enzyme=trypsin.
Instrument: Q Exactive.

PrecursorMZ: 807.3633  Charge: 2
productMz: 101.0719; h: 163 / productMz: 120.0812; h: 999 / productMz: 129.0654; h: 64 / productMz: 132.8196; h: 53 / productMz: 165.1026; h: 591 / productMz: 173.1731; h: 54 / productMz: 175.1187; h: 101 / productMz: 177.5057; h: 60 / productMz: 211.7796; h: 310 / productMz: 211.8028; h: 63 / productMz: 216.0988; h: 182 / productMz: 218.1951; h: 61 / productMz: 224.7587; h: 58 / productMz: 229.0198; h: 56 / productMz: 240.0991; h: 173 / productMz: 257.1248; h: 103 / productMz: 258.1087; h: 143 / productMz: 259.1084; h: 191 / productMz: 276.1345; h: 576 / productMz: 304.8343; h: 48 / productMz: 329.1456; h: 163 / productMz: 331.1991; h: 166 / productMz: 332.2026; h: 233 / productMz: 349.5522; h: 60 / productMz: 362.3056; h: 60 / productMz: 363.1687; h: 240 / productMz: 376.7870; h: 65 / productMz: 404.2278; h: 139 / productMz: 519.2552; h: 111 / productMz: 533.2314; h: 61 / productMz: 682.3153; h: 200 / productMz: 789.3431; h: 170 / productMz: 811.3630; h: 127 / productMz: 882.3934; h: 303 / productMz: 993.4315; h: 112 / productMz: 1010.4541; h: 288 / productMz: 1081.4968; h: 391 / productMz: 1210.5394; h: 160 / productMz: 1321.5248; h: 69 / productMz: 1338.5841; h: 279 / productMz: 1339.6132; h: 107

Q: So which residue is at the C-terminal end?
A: Arginine, i.e. R.

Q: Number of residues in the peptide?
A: Length: 13 residues.

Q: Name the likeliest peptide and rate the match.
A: FQQEAQAEYDQTR [confident, 99%]

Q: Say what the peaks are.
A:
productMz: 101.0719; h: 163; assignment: imm. Q / productMz: 120.0812; h: 999; assignment: imm. F / productMz: 129.0654; h: 64; assignment: unassigned / productMz: 132.8196; h: 53; assignment: unassigned / productMz: 165.1026; h: 591; assignment: unassigned / productMz: 173.1731; h: 54; assignment: unassigned / productMz: 175.1187; h: 101; assignment: y1 / productMz: 177.5057; h: 60; assignment: unassigned / productMz: 211.7796; h: 310; assignment: unassigned / productMz: 211.8028; h: 63; assignment: unassigned / productMz: 216.0988; h: 182; assignment: unassigned / productMz: 218.1951; h: 61; assignment: unassigned / productMz: 224.7587; h: 58; assignment: unassigned / productMz: 229.0198; h: 56; assignment: unassigned / productMz: 240.0991; h: 173; assignment: int. QE-H2O / productMz: 257.1248; h: 103; assignment: int. QQ / productMz: 258.1087; h: 143; assignment: int. QE / productMz: 259.1084; h: 191; assignment: b2-NH3 / productMz: 276.1345; h: 576; assignment: b2 / productMz: 304.8343; h: 48; assignment: unassigned / productMz: 329.1456; h: 163; assignment: int. QEA / productMz: 331.1991; h: 166; assignment: unassigned / productMz: 332.2026; h: 233; assignment: unassigned / productMz: 349.5522; h: 60; assignment: unassigned / productMz: 362.3056; h: 60; assignment: unassigned / productMz: 363.1687; h: 240; assignment: unassigned / productMz: 376.7870; h: 65; assignment: unassigned / productMz: 404.2278; h: 139; assignment: y3 / productMz: 519.2552; h: 111; assignment: y4 / productMz: 533.2314; h: 61; assignment: b4 / productMz: 682.3153; h: 200; assignment: y5 / productMz: 789.3431; h: 170; assignment: unassigned / productMz: 811.3630; h: 127; assignment: y6 / productMz: 882.3934; h: 303; assignment: y7 / productMz: 993.4315; h: 112; assignment: y8-NH3 / productMz: 1010.4541; h: 288; assignment: y8 / productMz: 1081.4968; h: 391; assignment: y9 / productMz: 1210.5394; h: 160; assignment: y10 / productMz: 1321.5248; h: 69; assignment: b11-NH3 / productMz: 1338.5841; h: 279; assignment: b11 / productMz: 1339.6132; h: 107; assignment: unassigned

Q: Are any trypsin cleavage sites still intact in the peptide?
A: No, none.

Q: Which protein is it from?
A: Peptide chain release factor 1 (prfA, P45872), residues 280 to 292.

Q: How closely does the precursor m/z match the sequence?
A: Against the calculated m/z of 807.3632, the error is +0.2 ppm.